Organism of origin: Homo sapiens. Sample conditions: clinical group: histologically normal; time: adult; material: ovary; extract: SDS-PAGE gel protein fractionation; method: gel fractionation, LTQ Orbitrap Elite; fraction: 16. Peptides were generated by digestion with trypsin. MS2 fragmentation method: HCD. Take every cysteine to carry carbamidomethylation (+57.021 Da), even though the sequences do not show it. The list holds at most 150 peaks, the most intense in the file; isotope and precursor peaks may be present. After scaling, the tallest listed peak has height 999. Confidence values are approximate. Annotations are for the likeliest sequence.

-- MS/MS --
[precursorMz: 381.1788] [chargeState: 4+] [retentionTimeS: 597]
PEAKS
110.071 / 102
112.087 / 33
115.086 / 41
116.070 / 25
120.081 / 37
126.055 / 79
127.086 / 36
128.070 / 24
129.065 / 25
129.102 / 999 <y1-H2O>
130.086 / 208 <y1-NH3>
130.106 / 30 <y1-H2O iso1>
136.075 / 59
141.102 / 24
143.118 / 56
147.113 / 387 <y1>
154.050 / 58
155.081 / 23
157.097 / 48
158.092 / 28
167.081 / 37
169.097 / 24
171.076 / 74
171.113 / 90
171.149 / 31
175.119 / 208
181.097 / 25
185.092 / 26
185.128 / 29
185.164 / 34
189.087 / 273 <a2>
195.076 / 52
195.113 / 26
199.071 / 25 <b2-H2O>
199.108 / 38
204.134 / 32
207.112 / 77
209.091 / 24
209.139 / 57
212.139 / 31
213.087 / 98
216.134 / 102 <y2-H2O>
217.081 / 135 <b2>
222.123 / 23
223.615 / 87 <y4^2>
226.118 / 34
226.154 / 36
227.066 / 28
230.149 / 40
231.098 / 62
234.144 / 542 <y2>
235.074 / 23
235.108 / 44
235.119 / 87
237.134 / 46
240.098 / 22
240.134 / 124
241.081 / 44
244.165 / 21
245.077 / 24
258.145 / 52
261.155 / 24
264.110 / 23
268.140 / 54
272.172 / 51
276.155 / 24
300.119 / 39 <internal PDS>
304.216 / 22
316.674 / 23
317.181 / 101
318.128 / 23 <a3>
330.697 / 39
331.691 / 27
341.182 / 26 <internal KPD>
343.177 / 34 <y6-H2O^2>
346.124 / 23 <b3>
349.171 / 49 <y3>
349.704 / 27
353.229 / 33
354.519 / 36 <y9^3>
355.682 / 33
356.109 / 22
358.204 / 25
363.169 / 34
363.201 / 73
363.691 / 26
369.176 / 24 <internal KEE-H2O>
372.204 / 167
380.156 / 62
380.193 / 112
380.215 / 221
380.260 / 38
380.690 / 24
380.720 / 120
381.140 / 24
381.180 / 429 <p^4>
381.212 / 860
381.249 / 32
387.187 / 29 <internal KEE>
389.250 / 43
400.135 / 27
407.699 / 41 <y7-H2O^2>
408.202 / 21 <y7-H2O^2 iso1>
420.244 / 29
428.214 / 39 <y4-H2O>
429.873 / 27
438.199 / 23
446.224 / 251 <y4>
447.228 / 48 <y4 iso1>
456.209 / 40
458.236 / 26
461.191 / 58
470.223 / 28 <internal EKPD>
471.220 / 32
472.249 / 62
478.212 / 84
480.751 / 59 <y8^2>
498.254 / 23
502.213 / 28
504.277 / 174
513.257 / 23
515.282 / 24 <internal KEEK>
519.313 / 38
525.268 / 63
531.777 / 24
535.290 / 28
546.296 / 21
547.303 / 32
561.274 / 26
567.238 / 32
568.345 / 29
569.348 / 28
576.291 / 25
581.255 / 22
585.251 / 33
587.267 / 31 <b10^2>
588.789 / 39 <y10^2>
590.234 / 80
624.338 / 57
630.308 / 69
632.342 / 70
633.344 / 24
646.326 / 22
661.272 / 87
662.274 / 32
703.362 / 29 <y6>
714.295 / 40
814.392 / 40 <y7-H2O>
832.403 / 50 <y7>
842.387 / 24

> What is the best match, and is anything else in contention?
SEEN(deam)TKEEKPDSK 0.99

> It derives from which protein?
Putative protein FAM10A4 (ST13P4, Q8IZP2), residues 48 to 60; the same sequence is also encoded elsewhere (other genes: 2).

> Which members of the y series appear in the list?
y1, y2, y3, y4, y6, y7, y8, y9 and y10.